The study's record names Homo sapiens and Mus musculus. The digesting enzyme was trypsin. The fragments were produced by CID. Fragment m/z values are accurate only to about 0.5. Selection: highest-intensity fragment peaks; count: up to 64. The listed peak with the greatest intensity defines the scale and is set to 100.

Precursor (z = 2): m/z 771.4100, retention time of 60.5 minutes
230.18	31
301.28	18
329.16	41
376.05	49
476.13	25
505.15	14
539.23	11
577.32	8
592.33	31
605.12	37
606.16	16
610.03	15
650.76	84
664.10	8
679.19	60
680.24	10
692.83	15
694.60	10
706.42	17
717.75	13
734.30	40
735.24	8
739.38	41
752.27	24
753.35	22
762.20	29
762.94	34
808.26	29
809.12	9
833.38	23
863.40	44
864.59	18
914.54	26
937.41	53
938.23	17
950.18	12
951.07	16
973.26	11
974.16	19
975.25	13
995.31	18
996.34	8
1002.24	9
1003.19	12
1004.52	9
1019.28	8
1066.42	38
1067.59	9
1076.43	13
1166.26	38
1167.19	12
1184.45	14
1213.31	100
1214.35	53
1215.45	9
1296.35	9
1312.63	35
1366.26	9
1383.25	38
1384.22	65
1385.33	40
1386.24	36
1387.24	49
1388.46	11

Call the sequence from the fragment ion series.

The neutral mass of the precursor (m/z 771.4100, 2+) is 1540.805 Da.

y series, read from the C-terminus, starting from water plus a proton (19.018):
y1 376.05: +357.03 = K(+229.16)
y2 505.15: +129.10 = E
y3 592.33: +87.18 = S
y4 679.19: +86.86 = S
y5 808.26: +129.07 = E
y6 937.41: +129.15 = E
y7 1066.42: +129.01 = E
y8 1213.31: +146.89 = F
Spacing between the final y ion and MH+: 328.50 = V with the terminal +229.16

Start at 1.007 (a proton) and follow the b series from the N-terminus:
b1 329.16: +328.15 = V with the terminal +229.16
b2 476.13: +146.97 = F
b3 605.12: +128.99 = E
b4 734.30: +129.18 = E
b5 863.40: +129.10 = E
b6 950.18: +86.78 = S
b8 1166.26: +216.08 = a mass that would fit D + T, or E + S
Remainder from the last b ion to MH+ minus water: 357.54 = K(+229.16)

The peptide (tmt)-VFEEESSEK(tmt) is the match, with a theoretical mass of 1540.803 Da.

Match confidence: very high, 99%
Peak identities:
- a1, 301.28
- b1, 329.16
- y1, 376.05
- b2, 476.13
- y2, 505.15
- a3, 577.32
- y3, 592.33
- b3, 605.12
- b3 M+1, 606.16
- y4, 679.19
- y4 M+1, 680.24
- b4, 734.30
- b4 M+1, 735.24
- prec-H2O++, 762.20
- y5, 808.26
- y5 M+1, 809.12
- b5, 863.40
- b5 M+1, 864.59
- y6, 937.41
- y6 M+1, 938.23
- b6, 950.18
- b7-H2O, 1019.28
- y7, 1066.42
- y7 M+1, 1067.59
- b8, 1166.26
- b8 M+1, 1167.19
- y8, 1213.31
- y8 M+1, 1214.35